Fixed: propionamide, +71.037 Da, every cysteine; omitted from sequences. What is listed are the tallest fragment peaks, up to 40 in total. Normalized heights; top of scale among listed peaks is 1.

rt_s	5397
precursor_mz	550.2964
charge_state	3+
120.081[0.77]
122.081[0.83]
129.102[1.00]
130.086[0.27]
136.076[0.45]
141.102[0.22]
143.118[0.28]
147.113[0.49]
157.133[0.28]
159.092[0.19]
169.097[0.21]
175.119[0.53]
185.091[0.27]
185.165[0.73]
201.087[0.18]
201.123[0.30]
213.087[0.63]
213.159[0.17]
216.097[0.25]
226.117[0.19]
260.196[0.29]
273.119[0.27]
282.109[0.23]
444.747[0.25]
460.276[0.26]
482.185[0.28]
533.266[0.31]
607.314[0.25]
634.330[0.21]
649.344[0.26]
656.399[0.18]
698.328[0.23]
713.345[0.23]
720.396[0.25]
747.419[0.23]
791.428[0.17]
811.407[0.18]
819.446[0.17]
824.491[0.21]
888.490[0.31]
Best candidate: VIPDLN(deam)GKLTGM(ox)AFR (45%) / something else (55%)
Neutral mass: 1647.867 Da
Fragment assignments: 120.081 Imm-F; 185.165 a(2); 175.119 y(1); 698.328 y(6); 747.419 y(7)-CH4SO; 634.330 y(6)-CH4SO; 811.407 y(7); 213.159 b(2)

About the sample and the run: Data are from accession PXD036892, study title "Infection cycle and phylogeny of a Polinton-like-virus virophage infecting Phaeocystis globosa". Experimental condition: method: Q Exactive HF. The proteins underwent trypsin digestion. Tandem mass spectra were obtained by HCD.